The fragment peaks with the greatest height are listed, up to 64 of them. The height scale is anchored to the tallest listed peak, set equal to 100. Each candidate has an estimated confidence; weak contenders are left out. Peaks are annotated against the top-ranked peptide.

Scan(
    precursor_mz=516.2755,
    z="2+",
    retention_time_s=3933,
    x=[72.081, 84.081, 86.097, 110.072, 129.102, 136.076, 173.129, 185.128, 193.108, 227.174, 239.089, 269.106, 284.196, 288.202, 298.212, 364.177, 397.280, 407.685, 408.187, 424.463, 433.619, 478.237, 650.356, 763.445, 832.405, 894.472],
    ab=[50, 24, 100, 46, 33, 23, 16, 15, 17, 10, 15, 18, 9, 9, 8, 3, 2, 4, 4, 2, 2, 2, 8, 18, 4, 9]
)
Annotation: {"y5": 650.36, "y6": 763.45, "y7": 894.47, "b2": 269.11, "b3-H2O": 364.18, "immonium L/I": 86.10, "immonium H": 110.07}
Interpretation: HMLNTLFR (90%)
Molecular formula: C46H74N14O11S
Monoisotopic mass: 1030.5382 Da
Neutral mass: 1030.536 Da
Order taken from the database: N4-R8

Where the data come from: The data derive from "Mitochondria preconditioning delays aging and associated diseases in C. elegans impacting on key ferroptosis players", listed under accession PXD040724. organism=Caenorhabditis elegans. The peptides come from proteins digested with trypsin. Mass spectrometer used: Q Exactive.